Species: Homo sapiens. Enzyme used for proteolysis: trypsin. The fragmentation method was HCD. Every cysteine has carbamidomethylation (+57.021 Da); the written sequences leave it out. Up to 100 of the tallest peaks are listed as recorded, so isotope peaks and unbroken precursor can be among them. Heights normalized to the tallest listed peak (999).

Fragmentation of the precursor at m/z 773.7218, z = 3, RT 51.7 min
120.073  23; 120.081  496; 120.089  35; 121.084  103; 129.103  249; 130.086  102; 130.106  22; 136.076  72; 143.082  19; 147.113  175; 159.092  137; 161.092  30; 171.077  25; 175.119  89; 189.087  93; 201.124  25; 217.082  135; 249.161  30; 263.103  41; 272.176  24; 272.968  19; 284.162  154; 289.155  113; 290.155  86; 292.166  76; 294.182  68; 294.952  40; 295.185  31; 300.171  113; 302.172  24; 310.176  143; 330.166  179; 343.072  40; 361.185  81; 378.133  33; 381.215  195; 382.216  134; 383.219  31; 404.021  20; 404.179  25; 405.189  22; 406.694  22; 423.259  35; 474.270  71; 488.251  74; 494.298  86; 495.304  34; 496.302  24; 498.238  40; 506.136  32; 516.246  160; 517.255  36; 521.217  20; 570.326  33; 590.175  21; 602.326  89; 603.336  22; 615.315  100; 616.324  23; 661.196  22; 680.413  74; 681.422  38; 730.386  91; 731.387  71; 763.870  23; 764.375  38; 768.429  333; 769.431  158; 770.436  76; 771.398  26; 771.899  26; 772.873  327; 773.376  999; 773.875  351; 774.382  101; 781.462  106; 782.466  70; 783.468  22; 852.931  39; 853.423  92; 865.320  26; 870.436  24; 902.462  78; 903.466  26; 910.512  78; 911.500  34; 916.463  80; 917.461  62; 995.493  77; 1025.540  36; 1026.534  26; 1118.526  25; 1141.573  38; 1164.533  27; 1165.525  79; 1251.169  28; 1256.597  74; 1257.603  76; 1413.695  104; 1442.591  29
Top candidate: TDLWVYKPAQNSWQQLADR
Reliability: almost certain
Formula: C105H155N29O31
Theoretical neutral mass: 2318.1444 Da
Error: -0.3 ppm
Bond coverage: 12 of 18
Source protein: Kelch repeat and BTB domain-containing protein 6 (KBTBD6, Q86V97)
Organism: Homo sapiens
Measured neutral mass: 2318.144 Da
Residues the ladder does not order: T1-D2, P8-S12, A17-D18
Matched peaks: Imm-Y 136.076, Imm-W 159.092, y1 175.119, a2 189.087, b2 217.082, a3 302.172, b3 330.166, y3 361.185, y4 474.270, a4 488.251, b4-H2O 498.238, b4 516.246, y5 602.326, b5 615.315, b5 isotope 616.324, y6 730.386, y6 isotope 731.387, y13++ 771.398, y13++ isotope 771.899, y14++ 852.931, y15++ 902.462, y7 916.463, y7 isotope 917.461, y16++ 995.493, y12 1413.695